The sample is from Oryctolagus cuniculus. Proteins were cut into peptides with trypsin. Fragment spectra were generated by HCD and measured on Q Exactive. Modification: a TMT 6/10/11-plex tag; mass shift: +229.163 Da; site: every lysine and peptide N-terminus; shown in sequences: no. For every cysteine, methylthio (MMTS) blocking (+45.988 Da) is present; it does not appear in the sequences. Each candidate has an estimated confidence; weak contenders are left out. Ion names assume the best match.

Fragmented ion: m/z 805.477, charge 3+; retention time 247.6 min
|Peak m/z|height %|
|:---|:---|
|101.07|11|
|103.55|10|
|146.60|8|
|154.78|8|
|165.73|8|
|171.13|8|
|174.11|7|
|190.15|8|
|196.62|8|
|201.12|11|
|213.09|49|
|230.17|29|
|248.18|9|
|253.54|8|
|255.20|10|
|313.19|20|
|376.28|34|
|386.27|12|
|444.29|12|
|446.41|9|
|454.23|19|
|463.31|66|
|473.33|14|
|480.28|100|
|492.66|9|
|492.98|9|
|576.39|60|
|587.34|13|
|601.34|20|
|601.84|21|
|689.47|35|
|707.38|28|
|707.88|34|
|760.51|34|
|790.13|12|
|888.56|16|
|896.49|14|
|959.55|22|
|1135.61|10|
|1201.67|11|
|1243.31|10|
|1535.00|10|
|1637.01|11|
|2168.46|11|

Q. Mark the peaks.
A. 480.28: b_6²⁺ | 463.31: y_2 | 576.39: y_3 | 213.09: internal PD | 689.47: y_4 | 760.51: y_5 | 707.88: b_10²⁺ isotope | 376.28: y_1 | 230.17: intact tag | 707.38: b_10²⁺ | 959.55: b_6 | 601.84: b_8²⁺ isotope | 313.19: internal IQA | 601.34: b_8²⁺ | 454.23: internal PDIQ | 888.56: y_6 | 386.27: b_1 | 101.07: imm. Q | 1201.67: b_8 | 201.12: internal LS

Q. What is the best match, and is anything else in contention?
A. RFPTIDIEPDIQALLSK, firm, 99%

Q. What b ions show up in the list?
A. b1, b6, b8 and b10.

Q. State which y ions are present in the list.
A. y1, y2, y3, y4, y5 and y6.

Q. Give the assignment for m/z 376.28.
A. m/z 376.28 is assigned as y_1, that is, the last residue (K), charge 1+.